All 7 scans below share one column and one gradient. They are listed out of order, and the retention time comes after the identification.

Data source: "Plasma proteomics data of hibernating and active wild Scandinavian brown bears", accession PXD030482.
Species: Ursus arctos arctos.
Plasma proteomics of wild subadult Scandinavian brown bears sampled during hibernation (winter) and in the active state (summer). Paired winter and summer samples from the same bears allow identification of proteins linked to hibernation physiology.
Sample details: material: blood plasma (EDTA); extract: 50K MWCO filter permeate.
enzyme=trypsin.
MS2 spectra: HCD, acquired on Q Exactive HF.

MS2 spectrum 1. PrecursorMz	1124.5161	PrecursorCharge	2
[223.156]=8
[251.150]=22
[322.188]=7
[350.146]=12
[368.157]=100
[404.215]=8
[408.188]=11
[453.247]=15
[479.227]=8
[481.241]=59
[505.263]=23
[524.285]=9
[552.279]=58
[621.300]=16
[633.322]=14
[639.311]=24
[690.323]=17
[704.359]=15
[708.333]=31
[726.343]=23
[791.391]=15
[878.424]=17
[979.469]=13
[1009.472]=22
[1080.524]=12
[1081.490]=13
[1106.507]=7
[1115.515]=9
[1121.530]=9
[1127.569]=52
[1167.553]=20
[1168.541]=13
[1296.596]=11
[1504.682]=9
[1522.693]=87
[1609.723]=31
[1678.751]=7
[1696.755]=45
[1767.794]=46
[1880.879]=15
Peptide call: TEHLASSPEESTTSSAQTQEK (almost certain, 99%)
Fragment annotation:
* 368.157 = b3
* 1522.693 = y14
* 481.241 = b4
* 552.279 = b5
* 1767.794 = y17
* 1696.755 = y16
* 1609.723 = y15
* 708.333 = b7-18
* 639.311 = b6
* 505.263 = y4
* 726.343 = b7
* 1009.472 = y19^2+
* 251.150 = internal HL
* 1167.553 = y11
* 878.424 = y8
* 621.300 = b6-18
* 1880.879 = y18
* 791.391 = y7
* 704.359 = y6
* 453.247 = a4
* 633.322 = y5
* 979.469 = y9
* 1081.490 = b10
* 1080.524 = y10
* 350.146 = b3-18
* 1296.596 = y12
* 524.285 = a5
* 1504.682 = y14-18
* 1115.515 = p-18^2+
* 404.215 = y3
* 223.156 = internal HL-28
* 322.188 = internal HLA
* 1678.751 = y16-18
Elution time: 18.3 minutes

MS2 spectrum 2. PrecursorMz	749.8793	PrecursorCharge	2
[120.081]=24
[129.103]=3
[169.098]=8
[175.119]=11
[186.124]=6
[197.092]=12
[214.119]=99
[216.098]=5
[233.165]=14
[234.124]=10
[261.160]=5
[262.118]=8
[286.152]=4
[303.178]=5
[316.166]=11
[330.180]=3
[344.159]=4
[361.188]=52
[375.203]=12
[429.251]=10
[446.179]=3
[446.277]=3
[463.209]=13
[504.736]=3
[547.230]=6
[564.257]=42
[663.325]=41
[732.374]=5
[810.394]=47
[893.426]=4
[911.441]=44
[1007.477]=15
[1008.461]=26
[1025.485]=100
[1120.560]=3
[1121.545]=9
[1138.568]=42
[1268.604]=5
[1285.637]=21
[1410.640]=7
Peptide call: VNFLNTFVTC(cam)QR (almost certain, 99%)
Fragment annotation:
* 1025.485 = y8
* 214.119 = b2
* 361.188 = b3
* 810.394 = y6
* 911.441 = y7
* 1138.568 = y9
* 564.257 = y4
* 663.325 = y5
* 1008.461 = y8-17
* 120.081 = imm F
* 1285.637 = y10
* 1007.477 = y8-18
* 233.165 = internal FL-28
* 463.209 = y3
* 375.203 = internal NFL
* 197.092 = b2-17
* 175.119 = y1
* 234.124 = internal NF-28
* 1121.545 = y9-17
* 262.118 = internal NF
* 547.230 = y4-17
* 186.124 = a2
* 261.160 = internal FL
* 1268.604 = y10-17
* 303.178 = y2
* 216.098 = internal NT
* 286.152 = y2-17
* 344.159 = b3-17
* 893.426 = y7-18
* 1120.560 = y9-18
* 446.179 = y3-17
* 504.736 = y8-17^2+
Elution time: 34.0 minutes

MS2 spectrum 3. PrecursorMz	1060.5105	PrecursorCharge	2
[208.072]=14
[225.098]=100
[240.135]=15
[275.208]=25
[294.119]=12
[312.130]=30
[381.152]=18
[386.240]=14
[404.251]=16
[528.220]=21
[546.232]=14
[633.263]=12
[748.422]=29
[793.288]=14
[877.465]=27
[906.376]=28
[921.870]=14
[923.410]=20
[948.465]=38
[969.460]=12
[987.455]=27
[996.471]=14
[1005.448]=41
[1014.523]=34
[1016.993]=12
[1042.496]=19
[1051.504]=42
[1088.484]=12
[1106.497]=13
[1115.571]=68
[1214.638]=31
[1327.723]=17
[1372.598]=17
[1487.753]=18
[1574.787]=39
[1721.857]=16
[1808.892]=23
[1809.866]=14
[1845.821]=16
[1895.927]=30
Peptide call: SHSSFSC(cam)LVTHEGSTVEKK (almost certain, 99%)
Fragment annotation:
* 225.098 = b2
* 1115.571 = y10
* 1051.504 = p-18^2+
* 1005.448 = b9
* 1574.787 = y14
* 948.465 = y17^2+
* 1014.523 = y9
* 1214.638 = y11
* 1895.927 = y17
* 312.130 = b3
* 748.422 = y7
* 906.376 = b8
* 877.465 = y8
* 987.455 = b18^2+
* 275.208 = y2
* 1808.892 = y16
* 528.220 = b5-18
* 923.410 = b17^2+
* 1487.753 = y13
* 381.152 = b4-18
* 1372.598 = b12
* 1327.723 = y12
* 1721.857 = y15
* 404.251 = y3
* 1845.821 = b17
* 386.240 = y3-18
* 546.232 = b5
* 793.288 = b7
* 1106.497 = b10
* 1088.484 = b10-18
* 1016.993 = y18^2+
* 633.263 = b6
* 294.119 = b3-18
Elution time: 19.5 minutes

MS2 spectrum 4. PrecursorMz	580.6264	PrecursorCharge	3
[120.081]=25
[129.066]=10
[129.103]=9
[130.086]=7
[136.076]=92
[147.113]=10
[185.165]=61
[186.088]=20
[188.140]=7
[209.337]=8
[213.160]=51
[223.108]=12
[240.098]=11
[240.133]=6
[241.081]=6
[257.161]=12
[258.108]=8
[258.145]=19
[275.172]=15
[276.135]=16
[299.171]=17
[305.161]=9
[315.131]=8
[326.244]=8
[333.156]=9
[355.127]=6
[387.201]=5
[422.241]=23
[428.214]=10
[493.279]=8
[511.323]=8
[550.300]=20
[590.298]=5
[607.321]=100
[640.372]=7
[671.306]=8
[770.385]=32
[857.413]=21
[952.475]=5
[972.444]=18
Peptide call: IVLGQEQDSYGGAFQK (almost certain, 99%)
Fragment annotation:
* 607.321 = y6
* 136.076 = imm Y
* 185.165 = a2
* 213.160 = b2
* 770.385 = y7
* 120.081 = imm F
* 422.241 = y3
* 857.413 = y8
* 550.300 = y5
* 186.088 = internal GQ
* 258.145 = y2-17
* 972.444 = y9
* 299.171 = internal LGQ
* 276.135 = internal FQ
* 275.172 = y2
* 257.161 = y2-18
* 240.098 = internal QE-18
* 428.214 = internal LGQE
* 129.066 = internal GA
* 147.113 = y1
* 129.103 = y1-18
* 333.156 = internal GGAF
* 511.323 = b5
* 326.244 = b3
* 493.279 = y4
* 315.131 = internal GQE
* 258.108 = internal QE
* 640.372 = b6
* 130.086 = y1-17
* 952.475 = b9-18
* 590.298 = y6-17
Elution time: 27.5 minutes

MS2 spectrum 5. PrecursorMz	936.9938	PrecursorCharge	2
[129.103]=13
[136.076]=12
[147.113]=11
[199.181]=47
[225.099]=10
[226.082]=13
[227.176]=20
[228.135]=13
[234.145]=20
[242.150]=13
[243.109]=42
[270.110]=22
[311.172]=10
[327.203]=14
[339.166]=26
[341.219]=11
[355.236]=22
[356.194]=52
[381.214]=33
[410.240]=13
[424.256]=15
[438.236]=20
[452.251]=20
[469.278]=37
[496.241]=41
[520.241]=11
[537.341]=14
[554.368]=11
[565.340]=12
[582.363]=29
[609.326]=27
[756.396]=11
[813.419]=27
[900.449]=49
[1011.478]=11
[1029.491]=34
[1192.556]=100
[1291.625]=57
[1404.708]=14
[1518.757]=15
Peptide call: LIQNLVYESGFLDFSK (almost certain, 99%)
Fragment annotation:
* 1192.556 = y10
* 1291.625 = y11
* 356.194 = internal IQN
* 900.449 = y8
* 199.181 = a2
* 243.109 = internal QN
* 496.241 = y4
* 469.278 = b4
* 1029.491 = y9
* 381.214 = y3
* 582.363 = b5
* 609.326 = y5
* 813.419 = y7
* 355.236 = b3
* 227.176 = b2
* 234.145 = y2
* 452.251 = b4-17
* 1518.757 = y13
* 327.203 = internal NLV
* 1404.708 = y12
* 242.150 = internal IQ
* 228.135 = internal NL
* 129.103 = y1-18
* 565.340 = b5-17
* 136.076 = imm Y
* 756.396 = y6
* 147.113 = y1
* 1011.478 = y9-18
* 554.368 = a5
Elution time: 40.1 minutes

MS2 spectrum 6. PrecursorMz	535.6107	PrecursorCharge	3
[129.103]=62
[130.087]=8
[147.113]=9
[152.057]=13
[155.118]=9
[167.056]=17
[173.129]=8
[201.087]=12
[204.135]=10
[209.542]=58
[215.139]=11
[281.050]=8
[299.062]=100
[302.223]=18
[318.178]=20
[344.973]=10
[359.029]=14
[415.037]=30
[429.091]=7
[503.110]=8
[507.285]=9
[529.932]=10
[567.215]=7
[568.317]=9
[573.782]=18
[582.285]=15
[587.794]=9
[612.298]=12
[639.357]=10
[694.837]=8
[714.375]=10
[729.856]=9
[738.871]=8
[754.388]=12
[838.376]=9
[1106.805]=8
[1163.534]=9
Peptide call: KAEITGNHDAHLNGK (almost certain, 99%)
Fragment annotation:
* 129.103 = y1-18
* 318.178 = y3
* 582.285 = y11^2+
* 754.388 = y7
* 714.375 = b7
* 204.135 = y2
* 529.932 = p-17^3+
* 639.357 = y6
* 147.113 = y1
* 1163.534 = y11
* 568.317 = y5
* 587.794 = b11^2+
* 729.856 = b14^2+
* 694.837 = y13-17^2+
* 738.871 = y14^2+
* 130.087 = y1-17
Elution time: 16.7 minutes

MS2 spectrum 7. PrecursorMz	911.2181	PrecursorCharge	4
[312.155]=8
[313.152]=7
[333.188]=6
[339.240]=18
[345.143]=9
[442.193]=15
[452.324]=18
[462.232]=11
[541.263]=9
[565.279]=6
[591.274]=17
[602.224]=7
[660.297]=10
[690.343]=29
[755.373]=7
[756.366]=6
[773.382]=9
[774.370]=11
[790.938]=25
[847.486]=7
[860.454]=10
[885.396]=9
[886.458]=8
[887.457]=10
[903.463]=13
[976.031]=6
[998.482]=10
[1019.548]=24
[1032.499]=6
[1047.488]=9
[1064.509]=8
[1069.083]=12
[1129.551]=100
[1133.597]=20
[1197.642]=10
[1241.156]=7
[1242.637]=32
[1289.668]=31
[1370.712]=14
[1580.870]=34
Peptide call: EVTFNSLLC(cam)PSGAEVSEQLPLKLPENVVEESAR (almost certain, 99%)
Fragment annotation:
* 1129.551 = y10
* 1580.870 = y14
* 1242.637 = y11
* 1289.668 = y24^2+
* 690.343 = y6
* 790.938 = y14^2+
* 1019.548 = y18^2+
* 1133.597 = y20^2+
* 452.324 = internal LPLK
* 339.240 = internal PLK
* 591.274 = b5
* 442.193 = internal PSGAE
* 903.463 = y8
* 1069.083 = y19^2+
* 462.232 = y4
* 774.370 = b7-17
* 1197.642 = y22^2+
* 887.457 = b8-17
* 660.297 = b6-18
* 541.263 = internal PSGAEV
* 345.143 = internal SEQ
* 1047.488 = b9-17
* 773.382 = b7-18
* 312.155 = b3-18
* 1064.509 = b9
* 847.486 = y15^2+
* 1241.156 = y23^2+
* 313.152 = internal PSGA
* 1032.499 = y9
* 333.188 = y3
* 565.279 = y10^2+
* 976.031 = y17^2+
Elution time: 39.3 minutes